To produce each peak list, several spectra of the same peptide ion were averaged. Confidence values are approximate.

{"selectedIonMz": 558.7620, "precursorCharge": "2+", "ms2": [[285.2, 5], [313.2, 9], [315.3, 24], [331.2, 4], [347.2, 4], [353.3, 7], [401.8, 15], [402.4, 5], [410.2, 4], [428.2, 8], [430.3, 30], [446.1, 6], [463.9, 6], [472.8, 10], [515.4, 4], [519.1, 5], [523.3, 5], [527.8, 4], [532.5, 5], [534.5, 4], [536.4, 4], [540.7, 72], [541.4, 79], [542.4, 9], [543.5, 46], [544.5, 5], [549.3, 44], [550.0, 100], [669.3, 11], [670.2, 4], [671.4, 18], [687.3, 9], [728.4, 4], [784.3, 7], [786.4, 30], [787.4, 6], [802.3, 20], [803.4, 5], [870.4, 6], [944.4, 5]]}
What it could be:
1. GDGTDLQDPAK: 0.99
Mods: none; Molecular formula: C45H73N13O20; Cleavages seen: 5 of 10
Peaks accounted for: 550.0 = precursor-H2O²⁺; 786.4 = y7; 430.3 = y4; 315.3 = y3; 802.3 = b8; 671.4 = y6; 669.3 = b7-H2O; 472.8 = y9²⁺; 687.3 = b7; 313.2 = b4-H2O; 428.2 = b5-H2O; 784.3 = b8-H2O; 787.4 = y7 M+1; 870.4 = y8-NH3; 446.1 = b5; 944.4 = y9; 803.4 = b8 M+1; 331.2 = b4

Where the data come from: Sampled organism(s): Rattus norvegicus. The technique used to fragment the peptides was CID. Fragment tolerance: 0.5 m/z.